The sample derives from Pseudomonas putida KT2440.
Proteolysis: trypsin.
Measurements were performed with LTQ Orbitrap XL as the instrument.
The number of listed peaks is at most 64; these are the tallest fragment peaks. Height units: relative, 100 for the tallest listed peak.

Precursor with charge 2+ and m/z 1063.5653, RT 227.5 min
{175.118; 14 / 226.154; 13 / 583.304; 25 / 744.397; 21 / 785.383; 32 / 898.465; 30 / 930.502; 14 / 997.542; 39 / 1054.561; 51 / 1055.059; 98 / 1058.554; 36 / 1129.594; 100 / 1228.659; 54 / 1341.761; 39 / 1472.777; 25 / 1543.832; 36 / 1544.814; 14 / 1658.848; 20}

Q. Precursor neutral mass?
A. In daltons, 2125.116, from (m/z − 1.00728) × 2.

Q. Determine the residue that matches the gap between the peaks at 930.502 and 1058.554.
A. A gap of 128.052 fits glutamine (Q), residue mass 128.059.

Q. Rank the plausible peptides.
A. KPELDAMLVAQSVAQQLER
Probability correct: 99%

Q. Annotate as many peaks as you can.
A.
y(1) 175.118
b(2) 226.154
b(5) 583.304
y(6) 744.397
b(7) 785.383
b(8) 898.465
y(8) 930.502
b(9) 997.542
parent-H2O 2+ 1054.561
parent-NH3 2+ 1055.059
y(9) 1058.554
y(10) 1129.594
y(11) 1228.659
y(13) 1472.777
y(14) 1543.832
y(15) 1658.848

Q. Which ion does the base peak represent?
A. The peak at m/z 1129.594 is assigned to y(10), which represents the last 10 residues (AQSVAQQLER), charge 1+.

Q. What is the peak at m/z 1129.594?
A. At m/z 1129.594: y(10), corresponding to the last 10 residues (AQSVAQQLER), charge 1+.

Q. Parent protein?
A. Small ribosomal subunit protein uS3 (rpsC, Q88QM9), residues 108 to 126.